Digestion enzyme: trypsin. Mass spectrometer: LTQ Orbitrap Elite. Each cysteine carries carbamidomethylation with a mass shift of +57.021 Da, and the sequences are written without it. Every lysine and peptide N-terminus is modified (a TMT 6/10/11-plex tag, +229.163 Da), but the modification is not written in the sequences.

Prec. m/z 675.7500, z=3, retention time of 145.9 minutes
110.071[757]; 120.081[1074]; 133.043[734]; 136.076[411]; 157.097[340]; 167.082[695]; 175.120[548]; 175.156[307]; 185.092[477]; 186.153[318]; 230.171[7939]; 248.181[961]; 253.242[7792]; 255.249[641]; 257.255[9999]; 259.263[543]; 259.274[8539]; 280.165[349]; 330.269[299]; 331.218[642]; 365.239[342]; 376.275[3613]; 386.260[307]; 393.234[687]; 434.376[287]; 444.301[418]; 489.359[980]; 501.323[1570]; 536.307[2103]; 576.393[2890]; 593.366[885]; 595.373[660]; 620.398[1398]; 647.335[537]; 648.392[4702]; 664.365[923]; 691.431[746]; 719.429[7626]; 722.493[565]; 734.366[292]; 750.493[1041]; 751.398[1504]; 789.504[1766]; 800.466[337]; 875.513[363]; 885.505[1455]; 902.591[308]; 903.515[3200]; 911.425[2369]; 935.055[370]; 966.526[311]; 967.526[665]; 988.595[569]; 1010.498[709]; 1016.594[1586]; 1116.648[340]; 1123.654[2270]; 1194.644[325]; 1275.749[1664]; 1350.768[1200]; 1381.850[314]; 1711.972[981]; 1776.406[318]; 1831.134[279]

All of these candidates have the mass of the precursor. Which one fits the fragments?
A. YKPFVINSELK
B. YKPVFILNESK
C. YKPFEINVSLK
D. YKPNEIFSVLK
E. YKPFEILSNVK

(C)

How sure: secure
Fragment ions:
immonium F	120.081
immonium Y	136.076
whole tag	230.171
a1	365.239
y1	376.275
b1	393.234
y2	489.359
y3	576.393
a2	722.493
b2	750.493
y5	789.504
y6	902.591
b5	1123.654
y9	1275.749
b7	1350.768